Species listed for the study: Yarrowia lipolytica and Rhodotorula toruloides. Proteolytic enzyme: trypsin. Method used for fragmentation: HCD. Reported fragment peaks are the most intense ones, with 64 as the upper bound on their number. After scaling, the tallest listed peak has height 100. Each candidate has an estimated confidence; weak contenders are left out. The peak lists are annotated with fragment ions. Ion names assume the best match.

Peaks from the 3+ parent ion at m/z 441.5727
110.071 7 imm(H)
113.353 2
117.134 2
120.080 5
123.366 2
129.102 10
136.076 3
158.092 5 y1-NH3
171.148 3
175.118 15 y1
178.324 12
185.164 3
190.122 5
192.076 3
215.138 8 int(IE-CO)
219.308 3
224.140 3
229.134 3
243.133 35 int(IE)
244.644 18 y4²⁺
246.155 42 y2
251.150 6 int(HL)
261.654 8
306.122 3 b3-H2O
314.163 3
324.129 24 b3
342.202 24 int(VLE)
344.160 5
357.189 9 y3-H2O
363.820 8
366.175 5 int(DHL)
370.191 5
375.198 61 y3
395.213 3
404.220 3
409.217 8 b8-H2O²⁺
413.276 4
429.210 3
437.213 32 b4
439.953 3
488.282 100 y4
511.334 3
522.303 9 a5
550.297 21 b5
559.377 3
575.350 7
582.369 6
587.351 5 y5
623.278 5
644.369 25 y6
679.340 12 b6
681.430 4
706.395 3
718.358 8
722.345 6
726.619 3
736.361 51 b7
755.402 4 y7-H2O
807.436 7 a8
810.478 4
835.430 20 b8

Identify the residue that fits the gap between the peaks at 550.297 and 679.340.
Subtraction gives 129.043, which matches the residue mass of glutamate (E) (129.043).

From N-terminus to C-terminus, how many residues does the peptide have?
12 amino acid residues.

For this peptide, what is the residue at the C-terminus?
R, arginine.

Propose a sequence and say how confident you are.
ADHLIEGVLEAR
Confidence in the match: very strong